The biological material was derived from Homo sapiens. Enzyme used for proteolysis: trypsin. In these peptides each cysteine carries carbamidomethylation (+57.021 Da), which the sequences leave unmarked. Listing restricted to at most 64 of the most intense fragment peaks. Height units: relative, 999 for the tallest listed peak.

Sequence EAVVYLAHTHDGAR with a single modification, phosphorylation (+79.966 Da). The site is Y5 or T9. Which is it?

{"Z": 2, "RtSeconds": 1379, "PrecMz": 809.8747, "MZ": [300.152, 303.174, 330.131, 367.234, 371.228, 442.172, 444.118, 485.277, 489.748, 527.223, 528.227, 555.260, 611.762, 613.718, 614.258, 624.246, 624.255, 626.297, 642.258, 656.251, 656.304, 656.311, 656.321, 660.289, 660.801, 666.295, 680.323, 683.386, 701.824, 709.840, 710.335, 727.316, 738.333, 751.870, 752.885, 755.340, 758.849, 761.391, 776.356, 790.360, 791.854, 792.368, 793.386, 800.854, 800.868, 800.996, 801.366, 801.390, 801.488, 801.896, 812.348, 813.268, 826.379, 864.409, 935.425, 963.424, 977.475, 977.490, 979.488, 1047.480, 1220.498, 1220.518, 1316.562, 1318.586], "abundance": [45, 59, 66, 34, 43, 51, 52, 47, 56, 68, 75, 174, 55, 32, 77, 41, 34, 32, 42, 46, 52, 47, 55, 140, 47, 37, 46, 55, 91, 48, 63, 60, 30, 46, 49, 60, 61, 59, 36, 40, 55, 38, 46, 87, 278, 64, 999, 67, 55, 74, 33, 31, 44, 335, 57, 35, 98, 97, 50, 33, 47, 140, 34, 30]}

EAVVY[Phospho]LAHTHDGAR, with Y5 as the site. The assignment to Y5 agrees with b6 at 755.340, y8 at 864.409 and y9 at 977.490, while the assignment to T9 does not.

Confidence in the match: almost certain
Ions assigned: b3 300.15, y3 303.17, internal-VVY[Phospho] 442.17, internal-VY[Phospho]LA 527.22, y5 555.26, a5 614.26, b5-18 624.25, b5 642.26, y6 656.31, y11^2 660.29, y12^2 709.84, b6 755.34, y7-17 776.36, precursor-18^2 800.87, precursor-17^2 801.37, b7 826.38, y8 864.41, b8 963.42, y9 977.49, y10 1220.52, b11 1316.56